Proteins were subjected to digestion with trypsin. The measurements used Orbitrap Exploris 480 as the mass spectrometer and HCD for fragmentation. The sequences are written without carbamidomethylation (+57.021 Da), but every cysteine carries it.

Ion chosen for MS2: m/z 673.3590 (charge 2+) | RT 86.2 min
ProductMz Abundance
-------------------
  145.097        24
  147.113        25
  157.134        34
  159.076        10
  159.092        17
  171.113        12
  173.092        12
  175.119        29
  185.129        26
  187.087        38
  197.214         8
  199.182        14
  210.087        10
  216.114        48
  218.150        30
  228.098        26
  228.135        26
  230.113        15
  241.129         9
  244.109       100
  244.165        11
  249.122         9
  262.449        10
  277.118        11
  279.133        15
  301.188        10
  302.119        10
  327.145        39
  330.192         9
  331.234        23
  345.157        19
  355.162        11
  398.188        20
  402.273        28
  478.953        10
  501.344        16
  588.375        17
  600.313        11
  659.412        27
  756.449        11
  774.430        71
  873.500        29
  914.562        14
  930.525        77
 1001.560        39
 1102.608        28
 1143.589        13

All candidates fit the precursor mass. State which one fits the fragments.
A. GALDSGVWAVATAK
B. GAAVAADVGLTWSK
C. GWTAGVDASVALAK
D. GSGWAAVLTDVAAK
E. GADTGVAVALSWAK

GWTAGVDASVALAK, choice C. Matched ions (b and y): 2 for A, 1 for B, 14 for C, 2 for D and 4 for E.

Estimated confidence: 0.99
Fragment annotation:
m/z 145.097: internal TA-CO
m/z 147.113: y1
m/z 157.134: internal AL-CO
m/z 159.076: internal AS
m/z 159.092: imm W
m/z 171.113: internal VA
m/z 173.092: internal TA
m/z 185.129: internal AL
m/z 216.114: a2
m/z 218.150: y2
m/z 228.135: internal AGV
m/z 230.113: internal TAG
m/z 244.109: b2
m/z 327.145: b3-H2O
m/z 331.234: y3
m/z 345.157: b3
m/z 398.188: b4-H2O
m/z 402.273: y4
m/z 501.344: y5
m/z 588.375: y6
m/z 659.412: y7
m/z 774.430: y8
m/z 873.500: y9
m/z 930.525: y10
m/z 1001.560: y11
m/z 1102.608: y12